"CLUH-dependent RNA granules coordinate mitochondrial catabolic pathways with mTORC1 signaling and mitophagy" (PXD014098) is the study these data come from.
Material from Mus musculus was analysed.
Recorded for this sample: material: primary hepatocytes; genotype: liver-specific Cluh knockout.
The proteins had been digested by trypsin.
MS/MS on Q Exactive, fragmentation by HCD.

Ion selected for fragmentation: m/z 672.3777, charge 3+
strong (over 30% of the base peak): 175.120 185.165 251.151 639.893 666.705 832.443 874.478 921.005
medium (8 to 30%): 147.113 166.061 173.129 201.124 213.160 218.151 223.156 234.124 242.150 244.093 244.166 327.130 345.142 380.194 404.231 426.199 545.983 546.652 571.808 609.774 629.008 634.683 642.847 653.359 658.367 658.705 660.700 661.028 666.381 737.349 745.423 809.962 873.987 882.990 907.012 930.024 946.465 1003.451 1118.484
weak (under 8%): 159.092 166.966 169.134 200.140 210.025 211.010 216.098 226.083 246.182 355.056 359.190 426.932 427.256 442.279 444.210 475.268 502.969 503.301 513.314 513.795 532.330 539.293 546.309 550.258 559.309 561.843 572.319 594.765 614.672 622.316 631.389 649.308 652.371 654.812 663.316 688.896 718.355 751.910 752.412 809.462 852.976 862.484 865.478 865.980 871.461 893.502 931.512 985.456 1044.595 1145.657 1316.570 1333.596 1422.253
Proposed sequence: LHEEIDRVIGPSRAPAVR (confidence 99%)
PTMs: none
Calculated monoisotopic mass: 2014.1072 Da
Mass error: +2.0 ppm
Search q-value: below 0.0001
Protein: Cytochrome P450 2E1 (Cyp2e1, Q05421)
Location: 325-342
Taxon: Mus musculus
Order taken from the database: E4-I5, V8-G10, P11-R13, P15-V17
Ions assigned: 175.120 (y1), 442.279 (y4), 513.314 (y5), 427.256 (y8^2), 561.843 (y11^2), 639.893 (y12^2), 545.983 (y15^3), 882.990 (y16^2), 634.683 (y17^3), 251.151 (b2), 380.194 (b3), 622.316 (b5), 737.349 (b6), 751.910 (b13^2), 921.005 (b17^2), 893.502 (y9-17), 503.301 (y10-18^2), 688.896 (y13-17^2), 809.462 (y15-18^2), 809.962 (y15-17^2), 873.987 (y16-18^2), 874.478 (y16-17^2), 223.156 (a2), 666.381 (prec-18^3), 666.705 (prec-17^3), 752.412 (b13^2 isotope)
Another precursor seems to contribute: DQTVIQNTDGNNNEAWAK (3+, m/z 673.31): 147.113 (y1), 218.151 (y2), 244.093 (b2), 345.142 (b3), 404.231 (y3), 444.210 (b4), 475.268 (y4), 718.355 (y6), 1118.484 (y10)